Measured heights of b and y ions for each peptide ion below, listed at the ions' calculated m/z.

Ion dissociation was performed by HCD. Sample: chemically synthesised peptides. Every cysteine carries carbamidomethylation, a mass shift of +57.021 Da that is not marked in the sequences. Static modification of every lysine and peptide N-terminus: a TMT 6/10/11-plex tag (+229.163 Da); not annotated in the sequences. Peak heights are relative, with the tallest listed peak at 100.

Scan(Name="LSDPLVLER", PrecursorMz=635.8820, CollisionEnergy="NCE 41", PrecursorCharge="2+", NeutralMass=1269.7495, peaks=[
    (175.12, 46.0, "y1"),
    (304.16, 5.0, "y2"),
    (343.25, 15.0, "b1"),
    (417.25, 5.0, "y3"),
    (430.29, 10.0, "b2"),
    (516.31, 4.0, "y4"),
    (545.31, 73.0, "b3"),
    (629.40, 1.0, "y5"),
    (642.37, 14.0, "b4"),
    (726.45, 100.0, "y6"),
    (755.45, 27.0, "b5"),
    (854.52, 9.0, "b6"),
    (928.51, 3.0, "y8"),
    (967.60, 1.0, "b7")
])

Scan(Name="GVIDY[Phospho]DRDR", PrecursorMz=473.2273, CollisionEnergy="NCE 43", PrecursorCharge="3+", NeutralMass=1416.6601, peaks=[
    (175.12, 65.0, "y1"),
    (223.63, 47.0, "y3^2+"),
    (281.14, 7.0, "y4^2+"),
    (287.19, 53.0, "b1"),
    (290.15, 27.0, "y2"),
    (386.26, 100.0, "b2"),
    (402.66, 34.0, "y5^2+"),
    (446.25, 4.0, "y3"),
    (460.17, 5.0, "y6^2+"),
    (499.34, 21.0, "b3"),
    (516.71, 9.0, "y7^2+"),
    (564.77, 3.0, "b7^2+"),
    (566.25, 3.0, "y8^2+"),
    (614.37, 43.0, "b4"),
    (622.28, 5.0, "b8^2+"),
    (804.30, 4.0, "y5"),
    (919.33, 6.0, "y6"),
    (1032.41, 3.0, "y7")
])

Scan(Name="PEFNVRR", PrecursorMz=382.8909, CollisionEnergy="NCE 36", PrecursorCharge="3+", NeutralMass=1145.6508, peaks=[
    (166.11, 1.0, "y2^2+"),
    (175.12, 94.0, "y1"),
    (215.65, 8.0, "y3^2+"),
    (272.67, 4.0, "y4^2+"),
    (327.22, 4.0, "b1"),
    (331.22, 4.0, "y2"),
    (346.20, 35.0, "y5^2+"),
    (410.72, 8.0, "y6^2+"),
    (430.29, 4.0, "y3"),
    (456.27, 100.0, "b2"),
    (544.33, 7.0, "y4"),
    (603.33, 18.0, "b3"),
    (691.40, 5.0, "y5"),
    (717.38, 16.0, "b4"),
    (816.45, 6.0, "b5"),
    (820.44, 6.0, "y6")
])

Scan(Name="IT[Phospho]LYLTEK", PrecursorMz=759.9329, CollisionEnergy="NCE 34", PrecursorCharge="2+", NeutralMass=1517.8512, peaks=[
    (343.25, 96.0, "b1"),
    (376.28, 65.0, "y1"),
    (505.32, 33.0, "y2"),
    (524.27, 25.0, "b2"),
    (606.37, 63.0, "y3"),
    (637.35, 10.0, "b3"),
    (719.45, 100.0, "y4"),
    (800.42, 21.0, "b4"),
    (882.51, 82.0, "y5"),
    (913.50, 10.0, "b5"),
    (995.60, 95.0, "y6"),
    (1143.59, 3.0, "b7")
])

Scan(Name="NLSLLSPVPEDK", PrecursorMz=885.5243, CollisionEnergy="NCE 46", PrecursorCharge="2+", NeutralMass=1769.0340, peaks=[
    (344.21, 96.0, "b1"),
    (376.28, 58.0, "y1"),
    (457.30, 51.0, "b2"),
    (491.30, 18.0, "y2"),
    (544.33, 100.0, "b3"),
    (620.35, 6.0, "y3"),
    (657.41, 46.0, "b4"),
    (717.40, 56.0, "y4"),
    (770.50, 20.0, "b5"),
    (816.47, 1.0, "y5"),
    (857.53, 8.0, "b6"),
    (913.52, 4.0, "y6"),
    (954.58, 1.0, "b7"),
    (1000.55, 2.0, "y7")
])

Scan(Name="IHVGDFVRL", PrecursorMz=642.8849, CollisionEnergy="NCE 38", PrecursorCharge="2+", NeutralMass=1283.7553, peaks=[
    (132.10, 2.0, "y1"),
    (288.20, 9.0, "y2"),
    (318.71, 4.0, "b4^2+"),
    (343.25, 92.0, "b1"),
    (376.22, 78.0, "b5^2+"),
    (387.27, 6.0, "y3"),
    (449.75, 34.0, "b6^2+"),
    (471.76, 19.0, "y8^2+"),
    (480.31, 60.0, "b2"),
    (499.29, 10.0, "b7^2+"),
    (534.34, 100.0, "y4"),
    (577.34, 23.0, "b8^2+"),
    (579.38, 23.0, "b3"),
    (636.40, 7.0, "b4"),
    (649.37, 4.0, "y5"),
    (706.39, 33.0, "y6"),
    (751.43, 64.0, "b5"),
    (805.46, 26.0, "y7"),
    (898.50, 14.0, "b6"),
    (942.52, 59.0, "y8"),
    (997.57, 8.0, "b7")
])

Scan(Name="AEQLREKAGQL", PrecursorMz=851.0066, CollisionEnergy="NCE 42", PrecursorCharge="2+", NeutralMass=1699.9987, peaks=[
    (301.21, 75.0, "b1"),
    (414.25, 9.1, "b5^2+"),
    (430.25, 100.0, "b2"),
    (478.77, 6.8, "b6^2+"),
    (515.81, 9.1, "y7^2+"),
    (558.31, 84.1, "b3"),
    (636.39, 34.1, "y9^2+"),
    (657.40, 18.2, "b7^2+"),
    (671.39, 52.3, "b4"),
    (692.92, 25.0, "b8^2+"),
    (700.91, 4.5, "y10^2+"),
    (721.43, 34.1, "b9^2+"),
    (745.48, 38.6, "y5"),
    (785.46, 84.1, "b10^2+"),
    (827.49, 25.0, "b5"),
    (874.52, 25.0, "y6"),
    (956.54, 34.1, "b6"),
    (1030.62, 13.6, "y7"),
    (1143.70, 11.4, "y8"),
    (1271.76, 18.2, "y9"),
    (1313.79, 4.5, "b7"),
    (1400.81, 11.4, "y10")
])

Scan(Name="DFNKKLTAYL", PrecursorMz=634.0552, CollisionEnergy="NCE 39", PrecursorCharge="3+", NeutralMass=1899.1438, peaks=[
    (132.10, 8.0, "y1"),
    (295.17, 32.0, "y2"),
    (345.20, 100.0, "b1"),
    (482.29, 18.7, "b4^2+"),
    (492.27, 14.7, "b2"),
    (606.31, 20.0, "b3"),
    (647.93, 9.3, "y7^2+"),
    (660.92, 16.0, "b5^2+"),
    (704.95, 14.7, "y8^2+"),
    (717.46, 17.3, "b6^2+"),
    (767.98, 16.0, "b7^2+"),
    (778.48, 41.3, "y9^2+"),
    (803.50, 13.3, "b8^2+"),
    (937.59, 9.3, "y6")
])